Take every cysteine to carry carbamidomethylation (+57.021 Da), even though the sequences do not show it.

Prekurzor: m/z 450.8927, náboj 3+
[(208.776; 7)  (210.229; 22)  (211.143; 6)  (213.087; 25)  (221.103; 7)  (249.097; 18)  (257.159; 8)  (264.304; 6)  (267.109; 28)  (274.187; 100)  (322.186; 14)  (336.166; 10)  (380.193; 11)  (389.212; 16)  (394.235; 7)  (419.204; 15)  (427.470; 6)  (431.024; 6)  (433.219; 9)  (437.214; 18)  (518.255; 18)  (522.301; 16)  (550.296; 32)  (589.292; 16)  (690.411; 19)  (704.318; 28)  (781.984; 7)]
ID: EHLGLPDAEDVR
Conf.: 99%
Modified residues: none
Backbone bonds with an ion: 9 of 11
Explained peaks:
[(208.776; 7)(unknown)  (210.229; 22)(unknown)  (211.143; 6)(int(LP))  (213.087; 25)(int(PD))  (221.103; 7)(unknown)  (249.097; 18)(b2-H2O)  (257.159; 8)(y2-NH3)  (264.304; 6)(unknown)  (267.109; 28)(b2)  (274.187; 100)(y2)  (322.186; 14)(unknown)  (336.166; 10)(unknown)  (380.193; 11)(b3)  (389.212; 16)(y3)  (394.235; 7)(unknown)  (419.204; 15)(b4-H2O)  (427.470; 6)(unknown)  (431.024; 6)(unknown)  (433.219; 9)(unknown)  (437.214; 18)(b4)  (518.255; 18)(y4)  (522.301; 16)(a5)  (550.296; 32)(b5)  (589.292; 16)(y5)  (690.411; 19)(unknown)  (704.318; 28)(y6)  (781.984; 7)(unknown)]

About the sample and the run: Species listed for the study: Synechococcus sp. and Picosynechococcus sp. PCC 7002. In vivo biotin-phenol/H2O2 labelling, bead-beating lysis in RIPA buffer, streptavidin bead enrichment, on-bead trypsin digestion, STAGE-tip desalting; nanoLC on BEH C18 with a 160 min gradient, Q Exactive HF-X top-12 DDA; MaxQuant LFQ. Sample details: strain: PCC 7002; material: cells; medium: A+ medium, 37 °C, continuous light; treatment: biotin-phenol 2.5 mM 30 min then H2O2 10 mM 1 min (APEX2 labelling); extract: streptavidin enrichment of biotinylated proteins, on-bead trypsin digest. Digestion enzyme: trypsin. Instrument | Q Exactive HF-X. The software merged each recognised isotope cluster into one peak at charge 1.